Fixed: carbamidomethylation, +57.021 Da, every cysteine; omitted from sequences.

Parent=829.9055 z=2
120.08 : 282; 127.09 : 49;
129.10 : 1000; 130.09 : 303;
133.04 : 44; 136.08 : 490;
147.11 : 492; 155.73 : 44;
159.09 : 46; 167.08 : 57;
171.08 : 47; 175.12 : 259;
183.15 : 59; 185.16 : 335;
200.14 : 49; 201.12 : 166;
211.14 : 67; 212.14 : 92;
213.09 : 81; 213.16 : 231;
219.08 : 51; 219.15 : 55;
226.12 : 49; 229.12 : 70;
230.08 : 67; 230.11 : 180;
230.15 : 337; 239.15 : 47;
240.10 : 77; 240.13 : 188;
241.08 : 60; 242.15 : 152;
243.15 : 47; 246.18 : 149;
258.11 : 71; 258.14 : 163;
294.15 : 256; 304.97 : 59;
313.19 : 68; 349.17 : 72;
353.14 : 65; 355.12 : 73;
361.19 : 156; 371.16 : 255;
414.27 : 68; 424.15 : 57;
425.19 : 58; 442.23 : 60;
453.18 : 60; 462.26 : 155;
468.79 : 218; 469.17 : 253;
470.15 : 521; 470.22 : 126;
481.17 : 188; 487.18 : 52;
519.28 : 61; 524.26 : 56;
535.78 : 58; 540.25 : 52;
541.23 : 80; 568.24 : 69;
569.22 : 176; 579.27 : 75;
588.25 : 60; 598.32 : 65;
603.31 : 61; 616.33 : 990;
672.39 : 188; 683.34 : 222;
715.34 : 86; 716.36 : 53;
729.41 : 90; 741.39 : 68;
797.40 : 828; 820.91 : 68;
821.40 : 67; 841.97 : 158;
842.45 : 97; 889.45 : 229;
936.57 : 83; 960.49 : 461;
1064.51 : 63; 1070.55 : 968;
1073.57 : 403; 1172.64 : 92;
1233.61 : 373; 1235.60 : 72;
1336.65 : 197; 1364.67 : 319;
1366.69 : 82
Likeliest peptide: QENDVLACLPGTDVK (near certain, 99%)
Matched intensity: 42%; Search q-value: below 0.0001; Protein: NIPSNAP domain-containing protein (DPMN_162890, A0A9D4ITY3); Residues whose order the peaks leave open: Q1-E2, N3-D4, T12-D13
Fragment annotation:
129.10 y1-H2O
130.09 y1-NH3
133.04 immonium C(cam)
147.11 y1
230.11 a2
240.10 b2-H2O
241.08 b2-NH3
246.18 y2
258.11 b2
355.12 b3-NH3
371.16 PGTD internal
442.23 NDVL internal
462.26 y4
469.17 b4-H2O
470.15 b4-NH3
470.22 PGTDV internal
487.18 b4
519.28 y5
568.24 b5-H2O
569.22 b5-NH3
598.32 y6-H2O
616.33 y6
729.41 y7
820.91 precursor-H2O^2+
821.40 precursor-NH3^2+
889.45 y8
960.49 y9
1073.57 y10
1172.64 y11
Likely interfering peptide: LDLAGRDLTDYMM[+15.9949]K [z=2] - b2 229.12, y2 294.15, y3 425.19, y4 588.25, b7 741.39, b10 1070.55, b11 1233.61

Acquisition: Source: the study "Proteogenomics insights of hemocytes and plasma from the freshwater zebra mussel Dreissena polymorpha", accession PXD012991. Taxonomy: Dreissena polymorpha. The digesting enzyme was trypsin. Instrument for these spectra: Q Exactive.